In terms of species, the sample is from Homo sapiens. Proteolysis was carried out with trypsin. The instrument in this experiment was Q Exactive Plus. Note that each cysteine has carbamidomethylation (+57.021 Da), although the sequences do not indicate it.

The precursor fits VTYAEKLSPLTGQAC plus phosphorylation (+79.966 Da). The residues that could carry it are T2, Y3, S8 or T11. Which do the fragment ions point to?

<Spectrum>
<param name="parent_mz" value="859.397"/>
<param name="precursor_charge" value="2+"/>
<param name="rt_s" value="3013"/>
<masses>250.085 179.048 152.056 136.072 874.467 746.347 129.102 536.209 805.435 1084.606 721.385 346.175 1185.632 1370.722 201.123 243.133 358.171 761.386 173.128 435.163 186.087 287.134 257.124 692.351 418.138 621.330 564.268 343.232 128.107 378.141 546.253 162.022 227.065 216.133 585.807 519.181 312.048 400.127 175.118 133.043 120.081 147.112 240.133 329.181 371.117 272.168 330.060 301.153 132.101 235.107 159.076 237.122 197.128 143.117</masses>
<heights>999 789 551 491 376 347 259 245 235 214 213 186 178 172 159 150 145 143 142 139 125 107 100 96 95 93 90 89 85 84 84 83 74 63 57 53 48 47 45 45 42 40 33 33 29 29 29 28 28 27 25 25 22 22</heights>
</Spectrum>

Evidence: y5 at 536.209 and y7 at 746.347. Fits S8. Does not fit T11. It is S8, and not Y3, that fits b5 at 564.268, b6 at 692.351 and b7 at 805.435. Checked against b2 at 201.123, b6 at 692.351 and b7 at 805.435: S8 fits, no fit for T2. The site of modification is S8; the peptide is VTYAEKLS(+79.97)PLTGQAC.

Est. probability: 0.99
Peaks accounted for: 133.04 C(cam) immonium | 159.08 internal TG | 173.13 a2 | 179.05 y1 | 186.09 internal GQ | 201.12 b2 | 235.11 internal YA | 250.09 y2 | 257.12 internal GQA | 287.13 internal TGQ | 329.18 internal AEK | 346.18 b3-18 | 358.17 internal TGQA | 378.14 y3 | 418.14 y4-17 | 435.16 y4 | 519.18 y5-17 | 536.21 y5 | 546.25 b5-18 | 564.27 b5 | 692.35 b6 | 721.39 b14-98^2+ | 746.35 y7 | 805.44 b7 | 874.47 b8-98 | 1084.61 b10-98 | 1185.63 b11-98 | 1370.72 b13-98